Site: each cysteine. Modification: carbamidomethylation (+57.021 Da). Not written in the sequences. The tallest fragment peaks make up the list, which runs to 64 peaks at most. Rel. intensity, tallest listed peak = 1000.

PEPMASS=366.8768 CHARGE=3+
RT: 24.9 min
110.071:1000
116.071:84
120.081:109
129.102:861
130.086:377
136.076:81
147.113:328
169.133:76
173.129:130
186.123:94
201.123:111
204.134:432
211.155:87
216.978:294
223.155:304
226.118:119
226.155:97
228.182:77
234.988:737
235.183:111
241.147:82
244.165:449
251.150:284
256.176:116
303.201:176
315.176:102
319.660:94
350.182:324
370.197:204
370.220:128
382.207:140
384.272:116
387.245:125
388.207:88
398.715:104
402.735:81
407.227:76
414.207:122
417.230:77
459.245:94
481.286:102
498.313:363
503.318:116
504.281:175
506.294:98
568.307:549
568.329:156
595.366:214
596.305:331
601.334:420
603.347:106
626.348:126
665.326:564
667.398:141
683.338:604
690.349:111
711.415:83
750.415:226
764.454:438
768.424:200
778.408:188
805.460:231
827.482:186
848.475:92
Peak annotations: y1+ (147.113) | y2+ (204.134) | y3+ (303.201) | y5+ (503.318) | y7+ (711.415) | y8+ (848.475) | y9++ (481.286) | b2+ (251.150) | b3+ (388.207) | b4+ (459.245) | b5+ (596.305) | b6+ (683.338) | b7++ (398.715) | y1-H2O+ (129.102) | y1-NH3+ (130.086) | y2-H2O+ (186.123) | b3-H2O+ (370.197) | b6-H2O+ (665.326) | b7-H2O+ (778.408) | a2+ (223.155) | a5+ (568.307) | immonium H (110.071)
What it could be:
* HLHAHSLVGK (prob. 0.99)
Mods: none
Molecular formula: C49H79N17O12
Mass error: -0.8 ppm
Backbone bonds with an ion: 9 of 9
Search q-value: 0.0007
Protein match: Nuclear factor NF-kappa-B p105 subunit (NFKB1, P19838)
Residues: 107-116
Species: Homo sapiens

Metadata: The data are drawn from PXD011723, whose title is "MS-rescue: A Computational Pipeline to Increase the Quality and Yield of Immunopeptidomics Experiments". Species of origin: Homo sapiens. Experimental condition: strain: Jurkat; material: cells; health: T-cell acute lymphoblastic leukemia; treatment: lysis with sodium deoxycholate; dose: 0.25% (w/v); extract: HLA class I immunoprecipitation (W6/32); fraction: pooled odd fractions. Protease treatment was omitted before the peptides were measured. MS used: Orbitrap Fusion Lumos.